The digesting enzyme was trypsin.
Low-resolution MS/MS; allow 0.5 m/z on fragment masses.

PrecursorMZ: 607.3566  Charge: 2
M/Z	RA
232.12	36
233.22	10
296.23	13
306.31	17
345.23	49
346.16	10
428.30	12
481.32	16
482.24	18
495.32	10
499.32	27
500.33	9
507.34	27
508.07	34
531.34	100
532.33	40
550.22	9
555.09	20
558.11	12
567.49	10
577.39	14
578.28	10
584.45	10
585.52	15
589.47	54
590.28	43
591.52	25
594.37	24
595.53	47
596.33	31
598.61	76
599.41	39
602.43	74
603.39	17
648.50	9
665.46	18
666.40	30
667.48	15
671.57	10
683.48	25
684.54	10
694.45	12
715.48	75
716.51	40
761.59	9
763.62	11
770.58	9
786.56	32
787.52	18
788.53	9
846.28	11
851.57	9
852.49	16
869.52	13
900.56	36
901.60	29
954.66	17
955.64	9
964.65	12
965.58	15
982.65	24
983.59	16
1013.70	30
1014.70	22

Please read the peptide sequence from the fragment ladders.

The precursor at m/z 607.3566 with charge 2+ has a neutral mass of 1212.699 Da.

Beginning at water plus a proton (19.018), read the y ions from the C-terminus:
y2 232.12: +213.10 = possibly G + R, or N + V (order not shown)
y3 345.23: +113.11 = L/I
y4 531.34: +186.11 = W
y5 602.43: +71.09 = A
y6 715.48: +113.05 = L/I
y7 786.56: +71.08 = A
y8 900.56: +114.00 = N
y9 1013.70: +113.14 = L/I
Mass difference, last y ion to MH+: 200.01 = possibly A + E, or L/I + S, or T + V (order not shown)

b ions: N-terminus first, starting mass one proton (1.007):
b 428.30: +427.29 = a stretch that the mass alone does not identify
b 499.32: +71.02 = A
b 683.48: +184.16 = possibly A + L/I, or P + S (order not shown)
b 869.52: +186.04 = W
b 982.65: +113.13 = L/I
Beyond the last b ion, up to the whole peptide (MH+, less water): 213.05 = possibly G + R, or N + V (order not shown)

These steps get as far as [gap 200.01]LNALAWL[gap 213.10], leaving the gaps open. L = Leu or Ile.

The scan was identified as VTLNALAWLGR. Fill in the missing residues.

200.01 Da is VT, whose residues add up to 200.116.
213.10 Da is GR, whose residues add up to 213.123.
The peptide's calculated mass is 1212.698 Da.

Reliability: 0.99
Explained peaks: 232.12 [y2], 296.23 [b3-H2O], 345.23 [y3], 428.30 [b4], 481.32 [b5-H2O], 499.32 [b5], 500.33 [b5+i], 507.34 [y9²⁺], 531.34 [y4], 532.33 [y4+i], 558.11 [y10²⁺], 594.37 [b6-H2O], 598.61 [precursor-H2O²⁺], 602.43 [y5], 603.39 [y5+i], 665.46 [b7-H2O], 666.40 [b7-NH3], 667.48 [b7-NH3+i], 683.48 [b7], 684.54 [b7+i], 715.48 [y6], 716.51 [y6+i], 786.56 [y7], 787.52 [y7+i], 851.57 [b8-H2O], 852.49 [b8-NH3], 869.52 [b8], 900.56 [y8], 954.66 [a9], 964.65 [b9-H2O], 965.58 [b9-NH3], 982.65 [b9], 983.59 [b9+i], 1013.70 [y9], 1014.70 [y9+i]